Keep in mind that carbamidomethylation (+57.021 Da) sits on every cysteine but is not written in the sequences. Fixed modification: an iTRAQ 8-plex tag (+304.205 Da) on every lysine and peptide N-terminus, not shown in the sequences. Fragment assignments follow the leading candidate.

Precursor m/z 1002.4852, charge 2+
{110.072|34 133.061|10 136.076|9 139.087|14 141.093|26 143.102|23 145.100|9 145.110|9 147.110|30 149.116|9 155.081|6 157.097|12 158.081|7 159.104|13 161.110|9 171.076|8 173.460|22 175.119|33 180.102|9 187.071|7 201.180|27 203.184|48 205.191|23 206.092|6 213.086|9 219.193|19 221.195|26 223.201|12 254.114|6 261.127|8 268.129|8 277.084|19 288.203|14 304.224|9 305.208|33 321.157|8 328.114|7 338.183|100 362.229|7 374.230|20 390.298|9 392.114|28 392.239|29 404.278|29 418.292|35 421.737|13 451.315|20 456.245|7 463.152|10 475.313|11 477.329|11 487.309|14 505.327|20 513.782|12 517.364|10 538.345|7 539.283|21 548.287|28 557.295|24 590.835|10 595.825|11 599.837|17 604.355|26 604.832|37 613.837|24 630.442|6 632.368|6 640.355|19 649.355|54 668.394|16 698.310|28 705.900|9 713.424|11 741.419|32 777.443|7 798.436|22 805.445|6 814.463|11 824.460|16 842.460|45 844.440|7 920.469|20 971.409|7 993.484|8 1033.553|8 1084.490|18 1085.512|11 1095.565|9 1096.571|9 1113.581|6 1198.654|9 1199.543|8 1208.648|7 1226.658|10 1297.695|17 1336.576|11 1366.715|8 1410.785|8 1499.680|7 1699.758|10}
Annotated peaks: {"175.12": "y1", "338.18": "y2", "698.31": "y6", "971.41": "y9", "1084.49": "y10", "1336.58": "y12", "392.24": "b1", "505.33": "b2", "668.39": "b3", "805.45": "b4", "920.47": "b5", "1033.55": "b6", "321.16": "y2-NH3", "487.31": "b2-H2O", "477.33": "a2", "993.48": "precursor-H2O++", "110.07": "immonium H", "136.08": "immonium Y"}
Leading candidate: SLYHDITGDTSGDYR
Assignment confidence: 0.99
Formula: C79[13C]7H130N23[15N]O31; Theoretical neutral mass: 2002.9539 Da; Precursor error: +1.0 ppm; Share of listed intensity explained: 23%; Bond coverage: 9 of 14; Taxon: Sus scrofa; Observed mass: 2002.956 Da

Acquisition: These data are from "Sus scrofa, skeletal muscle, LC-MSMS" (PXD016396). Source organism: Sus scrofa domesticus. The peptides result from digestion with trypsin. Peptides were fragmented with HCD and the spectra were recorded on Orbitrap Fusion.